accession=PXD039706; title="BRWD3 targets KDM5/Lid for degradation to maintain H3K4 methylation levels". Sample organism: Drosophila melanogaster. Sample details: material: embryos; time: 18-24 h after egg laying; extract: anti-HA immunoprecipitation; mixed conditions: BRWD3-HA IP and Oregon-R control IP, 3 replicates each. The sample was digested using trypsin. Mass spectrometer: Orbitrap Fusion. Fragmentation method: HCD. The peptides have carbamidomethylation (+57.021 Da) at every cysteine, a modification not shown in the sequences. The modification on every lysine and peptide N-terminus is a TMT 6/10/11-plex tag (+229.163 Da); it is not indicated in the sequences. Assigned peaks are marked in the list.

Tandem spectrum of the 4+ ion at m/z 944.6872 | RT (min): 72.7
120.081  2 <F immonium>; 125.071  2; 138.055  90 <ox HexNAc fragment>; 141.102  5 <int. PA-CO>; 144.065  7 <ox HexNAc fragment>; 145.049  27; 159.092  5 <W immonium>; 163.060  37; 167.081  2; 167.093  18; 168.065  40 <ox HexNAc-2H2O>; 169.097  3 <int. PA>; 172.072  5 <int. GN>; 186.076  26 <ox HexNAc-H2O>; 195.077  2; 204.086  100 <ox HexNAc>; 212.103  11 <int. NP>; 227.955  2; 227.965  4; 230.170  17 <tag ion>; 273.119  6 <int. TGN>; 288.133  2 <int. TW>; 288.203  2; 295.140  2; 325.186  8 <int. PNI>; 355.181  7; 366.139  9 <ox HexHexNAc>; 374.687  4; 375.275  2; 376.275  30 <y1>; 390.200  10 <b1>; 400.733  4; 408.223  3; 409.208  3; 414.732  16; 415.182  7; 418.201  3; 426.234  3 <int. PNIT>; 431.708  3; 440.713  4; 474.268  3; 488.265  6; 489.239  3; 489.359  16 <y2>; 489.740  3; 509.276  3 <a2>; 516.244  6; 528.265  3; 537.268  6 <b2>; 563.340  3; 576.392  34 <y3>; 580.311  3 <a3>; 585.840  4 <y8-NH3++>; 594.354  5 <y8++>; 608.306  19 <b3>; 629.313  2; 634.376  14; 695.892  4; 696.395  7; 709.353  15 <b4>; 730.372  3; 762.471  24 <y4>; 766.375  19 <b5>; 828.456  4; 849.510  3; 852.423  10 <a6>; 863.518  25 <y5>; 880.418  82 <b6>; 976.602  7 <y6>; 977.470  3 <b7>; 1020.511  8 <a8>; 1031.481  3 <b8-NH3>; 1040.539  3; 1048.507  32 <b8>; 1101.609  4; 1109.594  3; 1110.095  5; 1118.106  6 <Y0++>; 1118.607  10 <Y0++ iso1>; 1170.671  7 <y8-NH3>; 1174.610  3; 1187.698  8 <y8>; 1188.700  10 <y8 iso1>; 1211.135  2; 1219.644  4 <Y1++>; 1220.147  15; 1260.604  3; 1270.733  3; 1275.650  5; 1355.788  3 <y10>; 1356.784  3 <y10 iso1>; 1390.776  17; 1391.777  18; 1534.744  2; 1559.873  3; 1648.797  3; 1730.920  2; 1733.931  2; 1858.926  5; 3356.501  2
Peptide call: CFATGNPAPN(HexNAc2Hex7)ITWSLK
Assignment confidence: strong, 90%
Error: -0.3 ppm | Intensity explained: 70% | Bond coverage: 14 of 15 | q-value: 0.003